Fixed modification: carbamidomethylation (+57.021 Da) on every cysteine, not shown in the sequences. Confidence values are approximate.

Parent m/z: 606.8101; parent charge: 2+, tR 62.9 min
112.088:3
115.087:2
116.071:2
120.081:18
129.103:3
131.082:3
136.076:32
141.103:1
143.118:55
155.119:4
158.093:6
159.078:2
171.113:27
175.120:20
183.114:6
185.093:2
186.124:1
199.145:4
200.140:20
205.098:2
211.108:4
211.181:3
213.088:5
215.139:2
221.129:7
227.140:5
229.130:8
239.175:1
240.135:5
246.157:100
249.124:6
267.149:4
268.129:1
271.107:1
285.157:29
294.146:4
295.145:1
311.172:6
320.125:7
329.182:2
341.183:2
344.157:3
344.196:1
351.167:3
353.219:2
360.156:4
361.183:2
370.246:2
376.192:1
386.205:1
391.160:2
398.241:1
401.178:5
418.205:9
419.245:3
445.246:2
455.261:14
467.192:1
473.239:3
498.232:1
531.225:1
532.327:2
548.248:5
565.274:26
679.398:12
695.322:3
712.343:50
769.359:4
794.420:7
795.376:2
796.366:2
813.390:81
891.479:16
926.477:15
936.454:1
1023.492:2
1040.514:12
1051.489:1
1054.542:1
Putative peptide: SAYPDFLIMR
Match probability: 0.99
Close rivals: n/a
Elemental formula: C56H85N13O15S
Calculated monoisotopic mass: 1211.6009 Da
Precursor error: +3.9 ppm
Bonds covered: 7 of 9
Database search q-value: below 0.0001
Protein match: DEAD/DEAH box helicase (FUT82_12490, A0AAE6M970)
Measured neutral mass: 1211.606 Da
Stretches of unproven order: S1-A2, I8-M9
Explained peaks: imm. Y 136.076 | y1 175.120 | imm. F 120.081 | y7 891.479 | y5 679.398 | y6 794.420 | y1-NH3 158.093 | a3 294.146 | a2 131.082 | imm. R-NH3 112.088 | y3 419.245 | y4 532.327 | b2 159.078 | y8 1054.542
Probably mixed in: GLNLTFFGDAR (2+, m/z 605.82): b2 171.113 | y2 246.157 | b3 285.157 | y3 361.183 | b4 398.241 | y4 418.205 | y5 565.274 | y6 712.343 | y7 813.390 | y8 926.477 | y9 1040.514

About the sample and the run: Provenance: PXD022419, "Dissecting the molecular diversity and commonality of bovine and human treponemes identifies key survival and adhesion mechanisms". Sample details: material: cell pellet. Digestion protease: trypsin. The peptides were measured on Q Exactive.